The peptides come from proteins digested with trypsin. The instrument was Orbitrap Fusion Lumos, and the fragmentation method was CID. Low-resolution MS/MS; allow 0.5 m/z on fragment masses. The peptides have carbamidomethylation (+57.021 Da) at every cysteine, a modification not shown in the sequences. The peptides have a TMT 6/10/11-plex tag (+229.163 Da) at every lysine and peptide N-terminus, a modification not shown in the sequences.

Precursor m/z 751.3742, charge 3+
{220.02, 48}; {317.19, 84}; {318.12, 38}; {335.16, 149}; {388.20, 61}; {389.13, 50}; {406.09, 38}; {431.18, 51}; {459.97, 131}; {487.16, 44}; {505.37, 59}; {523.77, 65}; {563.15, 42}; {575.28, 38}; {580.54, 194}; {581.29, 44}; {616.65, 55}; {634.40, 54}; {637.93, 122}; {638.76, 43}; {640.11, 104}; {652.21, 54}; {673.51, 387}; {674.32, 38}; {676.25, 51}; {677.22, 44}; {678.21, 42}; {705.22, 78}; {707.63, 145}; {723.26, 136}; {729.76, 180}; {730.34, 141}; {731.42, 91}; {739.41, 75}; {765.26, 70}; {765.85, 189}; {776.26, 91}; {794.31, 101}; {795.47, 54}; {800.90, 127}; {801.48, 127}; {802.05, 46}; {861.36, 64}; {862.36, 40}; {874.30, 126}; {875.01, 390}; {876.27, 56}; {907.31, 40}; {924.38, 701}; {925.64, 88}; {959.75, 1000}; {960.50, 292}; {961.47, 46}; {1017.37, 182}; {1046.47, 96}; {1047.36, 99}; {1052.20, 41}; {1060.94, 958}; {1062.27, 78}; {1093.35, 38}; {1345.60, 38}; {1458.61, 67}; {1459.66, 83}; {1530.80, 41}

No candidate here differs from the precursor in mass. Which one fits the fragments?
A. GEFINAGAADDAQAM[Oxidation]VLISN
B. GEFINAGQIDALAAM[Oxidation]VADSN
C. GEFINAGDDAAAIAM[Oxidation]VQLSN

GEFINAGQIDALAAM[Oxidation]VADSN, choice B.

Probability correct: 0.99
Fragment ions: 220.02 is y2; 317.19 is y3-18; 335.16 is y3; 406.09 is y4; 459.97 is b7(2+); 487.16 is y5-18; 505.37 is y5; 563.15 is b3; 580.54 is b9(2+); 637.93 is b10(2+); 652.21 is y6; 673.51 is b11(2+); 676.25 is b4; 705.22 is y7-18; 723.26 is y7; 729.76 is b12(2+); 765.85 is b13(2+); 776.26 is y8-18; 794.31 is y8; 795.47 is y8+i; 800.90 is b14(2+); 861.36 is b6; 862.36 is b6+i; 874.30 is b15(2+); 907.31 is y9; 924.38 is b16(2+); 959.75 is b17(2+); 960.50 is y10-18; 961.47 is y10-18+i; 1017.37 is b18(2+); 1046.47 is b8; 1060.94 is b19(2+); 1093.35 is y11; 1345.60 is b11; 1458.61 is b12